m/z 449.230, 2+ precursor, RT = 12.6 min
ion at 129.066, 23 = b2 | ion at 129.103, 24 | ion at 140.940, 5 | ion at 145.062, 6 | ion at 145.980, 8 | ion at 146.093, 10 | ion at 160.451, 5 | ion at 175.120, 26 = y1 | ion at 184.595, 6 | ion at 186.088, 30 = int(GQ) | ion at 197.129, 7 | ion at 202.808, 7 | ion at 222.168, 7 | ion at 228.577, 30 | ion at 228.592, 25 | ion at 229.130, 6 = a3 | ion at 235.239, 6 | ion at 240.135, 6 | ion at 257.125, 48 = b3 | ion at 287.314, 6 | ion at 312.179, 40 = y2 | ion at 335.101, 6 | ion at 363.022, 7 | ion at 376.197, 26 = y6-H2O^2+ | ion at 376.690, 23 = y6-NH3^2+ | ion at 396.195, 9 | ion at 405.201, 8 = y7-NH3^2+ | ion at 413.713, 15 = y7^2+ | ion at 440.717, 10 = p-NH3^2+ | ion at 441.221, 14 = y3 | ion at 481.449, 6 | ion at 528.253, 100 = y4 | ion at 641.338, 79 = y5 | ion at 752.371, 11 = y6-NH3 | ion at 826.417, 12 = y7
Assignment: AGQLSEHR (99%)
Modified residues: none
Formula: C36H60N14O13
Monoisotopic mass: 896.4464 Da
Explained intensity: 72%
Source protein: Centrobin (CNTROB, Q8N137)
Position in protein: 339-346
Species: Homo sapiens
Observed mass: 896.445 Da
Order not shown by the fragments: none

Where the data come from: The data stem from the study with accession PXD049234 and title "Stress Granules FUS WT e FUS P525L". The sample originates from Homo sapiens. Experimental condition: material: stress granule immunoprecipitate; genotype: FUS wild type; treatment: anti-GFP pull-down (GFP-G3BP1); stress: sodium arsenite 0.5 mM. enzyme=trypsin. Recorded with HCD fragmentation (instrument: Orbitrap Exploris 480).